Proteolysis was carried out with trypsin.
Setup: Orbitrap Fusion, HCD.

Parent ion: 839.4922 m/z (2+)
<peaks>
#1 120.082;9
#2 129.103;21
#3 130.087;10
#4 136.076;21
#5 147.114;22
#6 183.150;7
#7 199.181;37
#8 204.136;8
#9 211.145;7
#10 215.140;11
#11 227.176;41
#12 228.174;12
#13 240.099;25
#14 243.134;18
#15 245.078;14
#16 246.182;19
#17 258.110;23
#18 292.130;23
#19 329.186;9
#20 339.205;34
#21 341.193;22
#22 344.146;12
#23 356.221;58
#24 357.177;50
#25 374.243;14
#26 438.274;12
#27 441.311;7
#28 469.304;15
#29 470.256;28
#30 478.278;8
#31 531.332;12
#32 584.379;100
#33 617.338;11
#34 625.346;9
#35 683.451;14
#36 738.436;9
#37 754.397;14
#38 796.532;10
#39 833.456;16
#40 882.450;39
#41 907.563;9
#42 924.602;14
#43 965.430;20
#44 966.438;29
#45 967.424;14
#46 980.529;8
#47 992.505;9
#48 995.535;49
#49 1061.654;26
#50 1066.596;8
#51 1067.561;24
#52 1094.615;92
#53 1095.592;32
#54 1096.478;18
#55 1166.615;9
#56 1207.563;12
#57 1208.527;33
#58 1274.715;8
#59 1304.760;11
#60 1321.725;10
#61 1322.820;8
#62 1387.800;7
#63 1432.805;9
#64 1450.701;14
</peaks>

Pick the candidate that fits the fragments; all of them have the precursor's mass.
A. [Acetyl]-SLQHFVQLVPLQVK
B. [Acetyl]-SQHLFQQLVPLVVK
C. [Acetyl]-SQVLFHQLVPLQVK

C - [Acetyl]-SQVLFHQLVPLQVK. Totals of matched b and y ions: 14 for A, 4 for B and 19 for C.

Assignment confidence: confident, 99%
Peak annotations:
y1	147.114
y2	246.182
y3	374.243
y5	584.379
y6	683.451
y7	796.532
y8	924.602
y9	1061.654
y9^2	531.332
b2	258.110
b3	357.177
b4	470.256
b5	617.338
b6	754.397
b7	882.450
b8	995.535
b9	1094.615
b11	1304.760
b12	1432.805
y1-H2O	129.103
y1-NH3	130.087
y2-H2O	228.174
y8-NH3	907.563
b2-H2O	240.099
a3	329.186
PL-CO internal	183.150
PL internal	211.145
PLQ internal	339.205
QLVP internal	438.274
HQLV internal	478.278
imm. F	120.082